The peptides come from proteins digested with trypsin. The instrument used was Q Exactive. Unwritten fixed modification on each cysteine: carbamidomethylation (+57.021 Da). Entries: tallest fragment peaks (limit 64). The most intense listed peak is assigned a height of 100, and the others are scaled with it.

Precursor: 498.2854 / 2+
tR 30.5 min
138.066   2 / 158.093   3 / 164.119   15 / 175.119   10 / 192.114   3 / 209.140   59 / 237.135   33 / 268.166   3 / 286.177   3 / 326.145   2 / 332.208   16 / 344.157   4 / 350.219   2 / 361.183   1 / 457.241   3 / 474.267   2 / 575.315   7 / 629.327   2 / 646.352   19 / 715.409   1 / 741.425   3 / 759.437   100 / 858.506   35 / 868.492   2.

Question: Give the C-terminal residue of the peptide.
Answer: Arginine (R)

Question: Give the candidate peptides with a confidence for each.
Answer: HVLATLGER
Confidence: 0.99

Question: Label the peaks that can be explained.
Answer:
158.093 y1-NH3
175.119 y1
209.140 a2
237.135 b2
268.166 int(LAT-H2O)
286.177 int(LAT)
332.208 b3-H2O
344.157 y3-NH3
350.219 b3
361.183 y3
457.241 y4-NH3
474.267 y4
575.315 y5
629.327 y6-NH3
646.352 y6
741.425 y7-H2O
759.437 y7
858.506 y8

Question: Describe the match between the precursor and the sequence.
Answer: +0.3 ppm, based on a calculated m/z of 498.2853.

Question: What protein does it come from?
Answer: Myosin light chain 3 (Myl3, P09542), residues 164 to 172.

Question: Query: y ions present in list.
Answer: y1, y3, y4, y5, y6, y7 and y8.

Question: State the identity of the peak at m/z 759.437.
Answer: m/z 759.437 represents y7, namely the last 7 residues (LATLGER), charge 1+.